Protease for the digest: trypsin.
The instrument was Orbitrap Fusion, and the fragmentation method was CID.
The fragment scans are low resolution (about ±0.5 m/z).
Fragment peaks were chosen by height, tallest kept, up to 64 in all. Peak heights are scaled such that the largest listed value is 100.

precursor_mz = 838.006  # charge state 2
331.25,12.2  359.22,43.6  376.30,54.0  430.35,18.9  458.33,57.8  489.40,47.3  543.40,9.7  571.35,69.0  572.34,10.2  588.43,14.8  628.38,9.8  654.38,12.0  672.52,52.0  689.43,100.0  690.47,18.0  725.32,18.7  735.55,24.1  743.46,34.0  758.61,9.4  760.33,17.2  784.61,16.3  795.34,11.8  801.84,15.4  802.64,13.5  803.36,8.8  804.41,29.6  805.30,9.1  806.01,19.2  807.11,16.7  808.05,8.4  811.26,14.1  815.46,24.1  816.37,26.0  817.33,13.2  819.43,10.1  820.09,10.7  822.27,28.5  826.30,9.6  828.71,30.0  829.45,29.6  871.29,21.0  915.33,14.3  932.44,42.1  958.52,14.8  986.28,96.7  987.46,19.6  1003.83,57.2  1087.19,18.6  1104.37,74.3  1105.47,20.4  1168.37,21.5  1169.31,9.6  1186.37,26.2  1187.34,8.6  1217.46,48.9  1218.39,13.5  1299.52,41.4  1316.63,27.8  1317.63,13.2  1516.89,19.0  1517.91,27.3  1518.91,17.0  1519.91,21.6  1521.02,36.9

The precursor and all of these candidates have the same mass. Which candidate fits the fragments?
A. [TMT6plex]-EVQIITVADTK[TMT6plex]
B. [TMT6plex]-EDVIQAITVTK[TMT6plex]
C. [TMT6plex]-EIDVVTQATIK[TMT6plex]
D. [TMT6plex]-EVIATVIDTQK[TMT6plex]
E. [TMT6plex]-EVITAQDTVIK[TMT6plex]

It is E, [TMT6plex]-EVITAQDTVIK[TMT6plex]. In terms of matched b and y ions, the counts are 6 for A, 4 for B, 6 for C, 10 for D and 20 for E.

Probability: 0.99
Fragment matches:
- y1, 376.30
- y2, 489.40
- y3, 588.43
- y4, 689.43
- y5, 804.41
- y6, 932.44
- y7, 1003.83
- y8, 1104.37
- y9, 1217.46
- y10, 1316.63
- b1, 359.22
- b2, 458.33
- b3, 571.35
- b4, 672.52
- b5, 743.46
- b6, 871.29
- b7, 986.28
- b10, 1299.52
- b4-H2O, 654.38
- b5-H2O, 725.32
- a1, 331.25
- a2, 430.35
- a3, 543.40
- precursor-H2O++, 828.71
- b3 13C, 572.34
- y4 13C, 690.47
- y5 13C, 805.30
- b7 13C, 987.46
- y8 13C, 1105.47
- y9 13C, 1218.39
- y10 13C, 1317.63